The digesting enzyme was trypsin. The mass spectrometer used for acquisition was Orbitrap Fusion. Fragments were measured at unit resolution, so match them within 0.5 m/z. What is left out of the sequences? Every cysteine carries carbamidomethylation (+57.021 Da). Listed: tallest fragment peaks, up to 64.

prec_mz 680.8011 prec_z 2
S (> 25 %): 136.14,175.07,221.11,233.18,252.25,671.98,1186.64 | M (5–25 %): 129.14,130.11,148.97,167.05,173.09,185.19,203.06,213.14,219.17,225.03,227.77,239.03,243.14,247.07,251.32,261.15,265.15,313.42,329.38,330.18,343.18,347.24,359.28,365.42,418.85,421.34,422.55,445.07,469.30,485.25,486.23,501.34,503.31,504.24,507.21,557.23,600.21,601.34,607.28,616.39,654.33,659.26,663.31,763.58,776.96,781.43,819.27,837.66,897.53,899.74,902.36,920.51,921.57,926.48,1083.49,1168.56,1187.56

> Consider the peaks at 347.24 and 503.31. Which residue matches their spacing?
A gap of 156.07 fits arginine (R), residue mass 156.10.

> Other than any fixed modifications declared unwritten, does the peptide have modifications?
No reportable modification.

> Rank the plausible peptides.
1. EMYTFADRGDR (0.99)

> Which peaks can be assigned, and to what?
p-18^2 671.98
y1 175.07
immonium Y 136.14
a2 233.18
b10 1186.64
y8-17 920.51
b2 261.15
y10^2 616.39
y4-17 486.23
y8^2 469.30
y9-17 1083.49
b5-18 654.33
b2-18 243.14
b4-18 507.21
y8-17 13C 921.57
y5-17 601.34
b10 13C 1187.56
y4 503.31
y3 347.24
b10-18 1168.56
y4-18 485.25
y5-18 600.21
y7^2 418.85

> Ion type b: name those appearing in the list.
b2 and b10.

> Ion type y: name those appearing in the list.
y1, y3, y4, y7, y8 and y10.

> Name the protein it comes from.
Histidine--tRNA ligase (hisS, A0QWK7), residues 71 to 81.

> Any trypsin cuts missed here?
No cut occurred after R8, so the count is 1.